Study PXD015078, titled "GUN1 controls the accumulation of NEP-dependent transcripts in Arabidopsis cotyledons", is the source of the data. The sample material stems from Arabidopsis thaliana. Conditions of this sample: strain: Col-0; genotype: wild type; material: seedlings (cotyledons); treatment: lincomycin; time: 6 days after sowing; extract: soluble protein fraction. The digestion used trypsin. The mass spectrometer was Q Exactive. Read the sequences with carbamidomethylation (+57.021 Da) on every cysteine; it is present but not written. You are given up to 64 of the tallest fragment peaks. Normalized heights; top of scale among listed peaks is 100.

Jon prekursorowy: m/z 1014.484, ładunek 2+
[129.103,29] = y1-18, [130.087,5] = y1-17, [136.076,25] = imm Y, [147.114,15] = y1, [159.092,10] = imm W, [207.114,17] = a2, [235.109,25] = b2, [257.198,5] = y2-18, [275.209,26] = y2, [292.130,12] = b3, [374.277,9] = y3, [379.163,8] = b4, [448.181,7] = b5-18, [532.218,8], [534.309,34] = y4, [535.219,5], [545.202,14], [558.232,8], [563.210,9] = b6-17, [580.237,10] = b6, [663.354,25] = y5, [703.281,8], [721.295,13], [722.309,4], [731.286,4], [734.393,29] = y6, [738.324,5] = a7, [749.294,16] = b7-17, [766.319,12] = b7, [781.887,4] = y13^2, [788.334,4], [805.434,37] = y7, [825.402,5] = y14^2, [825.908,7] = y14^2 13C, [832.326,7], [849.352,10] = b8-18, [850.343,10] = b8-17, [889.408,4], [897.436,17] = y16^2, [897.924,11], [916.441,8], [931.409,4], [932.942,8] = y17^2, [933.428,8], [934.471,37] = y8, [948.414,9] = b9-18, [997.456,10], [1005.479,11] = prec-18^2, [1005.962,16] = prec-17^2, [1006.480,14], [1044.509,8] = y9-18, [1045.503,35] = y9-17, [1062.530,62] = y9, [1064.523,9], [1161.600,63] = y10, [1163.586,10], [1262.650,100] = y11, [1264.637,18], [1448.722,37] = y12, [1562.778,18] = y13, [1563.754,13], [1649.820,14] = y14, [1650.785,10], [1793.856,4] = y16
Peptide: YAGSSNWTVQEAAECVKK (confidence 99%)
PTMs: only the fixed ones; Matched intensity: 81%; Bond coverage: 17 of 17; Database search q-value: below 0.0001; Precursor neutral mass: 2026.953 Da; Order not fixed by the main ion series: none